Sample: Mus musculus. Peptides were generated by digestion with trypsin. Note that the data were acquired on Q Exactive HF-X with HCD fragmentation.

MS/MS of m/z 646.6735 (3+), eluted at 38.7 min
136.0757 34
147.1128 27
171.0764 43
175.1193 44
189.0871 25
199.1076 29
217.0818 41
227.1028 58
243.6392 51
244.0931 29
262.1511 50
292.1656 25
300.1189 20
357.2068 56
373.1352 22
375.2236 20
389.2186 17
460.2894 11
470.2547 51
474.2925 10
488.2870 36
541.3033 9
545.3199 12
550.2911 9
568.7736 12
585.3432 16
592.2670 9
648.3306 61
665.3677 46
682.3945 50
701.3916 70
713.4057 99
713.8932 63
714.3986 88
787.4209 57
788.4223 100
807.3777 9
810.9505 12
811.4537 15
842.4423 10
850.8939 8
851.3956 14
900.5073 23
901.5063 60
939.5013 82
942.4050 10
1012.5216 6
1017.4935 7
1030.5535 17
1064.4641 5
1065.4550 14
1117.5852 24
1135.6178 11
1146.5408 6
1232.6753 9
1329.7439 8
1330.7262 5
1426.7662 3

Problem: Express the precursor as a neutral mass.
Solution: Take the m/z, subtract 1.00728, multiply what remains by 3, and you get 1936.999 Da.

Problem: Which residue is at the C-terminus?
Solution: Arginine, R.

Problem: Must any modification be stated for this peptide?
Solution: No.

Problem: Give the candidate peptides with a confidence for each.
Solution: STEPPPPPPVPEPANAGKR, secure, 99%

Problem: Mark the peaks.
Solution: 171.0764 b2-H2O, 175.1193 y1, 189.0871 b2, 292.1656 int(PPP), 300.1189 b3-H2O, 357.2068 y7^2+, 389.2186 int(PPPP), 470.2547 y9^2+, 488.2870 int(PPPPV), 545.3199 y5, 585.3432 int(PPPPPV), 665.3677 y13^2+, 713.4057 y7, 713.8932 y14^2+, 714.3986 y14^2+ isotope, 810.9505 y16^2+, 811.4537 y16^2+ isotope, 842.4423 y8, 939.5013 y9, 1135.6178 y11, 1232.6753 y12
Likely interfering peptide: SSSELSPEVVEK, charge 2, m/z 645.82; its peaks: 147.1128 y1, 375.2236 y3, 474.2925 y4, 787.4209 y7, 900.5073 y8